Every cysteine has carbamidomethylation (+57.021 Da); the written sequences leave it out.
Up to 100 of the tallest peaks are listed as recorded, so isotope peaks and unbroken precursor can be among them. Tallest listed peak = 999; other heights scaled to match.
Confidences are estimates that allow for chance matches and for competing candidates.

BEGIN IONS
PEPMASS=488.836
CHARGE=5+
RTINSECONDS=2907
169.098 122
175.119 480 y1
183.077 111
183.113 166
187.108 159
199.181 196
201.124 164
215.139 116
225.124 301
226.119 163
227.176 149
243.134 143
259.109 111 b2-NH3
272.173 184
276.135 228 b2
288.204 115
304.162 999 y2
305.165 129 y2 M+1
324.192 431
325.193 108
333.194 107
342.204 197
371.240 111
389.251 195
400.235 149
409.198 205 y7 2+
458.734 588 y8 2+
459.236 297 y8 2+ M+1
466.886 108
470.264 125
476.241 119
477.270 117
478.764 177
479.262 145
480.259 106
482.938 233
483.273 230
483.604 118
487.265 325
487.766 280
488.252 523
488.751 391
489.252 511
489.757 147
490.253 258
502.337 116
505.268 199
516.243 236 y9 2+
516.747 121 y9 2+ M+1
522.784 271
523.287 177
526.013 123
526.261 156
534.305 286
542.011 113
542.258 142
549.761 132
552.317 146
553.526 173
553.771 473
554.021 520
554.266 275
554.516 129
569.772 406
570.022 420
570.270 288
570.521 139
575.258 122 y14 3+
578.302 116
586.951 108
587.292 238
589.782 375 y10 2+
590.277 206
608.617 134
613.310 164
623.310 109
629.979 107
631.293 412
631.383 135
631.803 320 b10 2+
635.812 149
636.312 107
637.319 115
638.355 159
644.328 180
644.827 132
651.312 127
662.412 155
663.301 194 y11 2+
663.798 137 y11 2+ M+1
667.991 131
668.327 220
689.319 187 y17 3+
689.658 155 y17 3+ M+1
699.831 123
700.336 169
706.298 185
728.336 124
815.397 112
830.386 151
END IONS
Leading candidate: FQVDKVNFHM(ox)FDVGGQRDER
Probability correct: 99%
Chemical formula: C106H158N32O33S; Calculated monoisotopic mass: 2439.1390 Da; Intensity explained: 23%; Order not shown by the fragments: F1-Q2, D4-V6, N7-H9, G14-D18

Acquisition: The study's record names Homo sapiens and Mus musculus. Experimental condition: strain: hiPSC-derived induced neurons; material: induced neurons; time: 3 weeks; extract: postsynaptic density fraction. Protein digestion was performed with trypsin. Note that the data were acquired on Q Exactive with HCD fragmentation.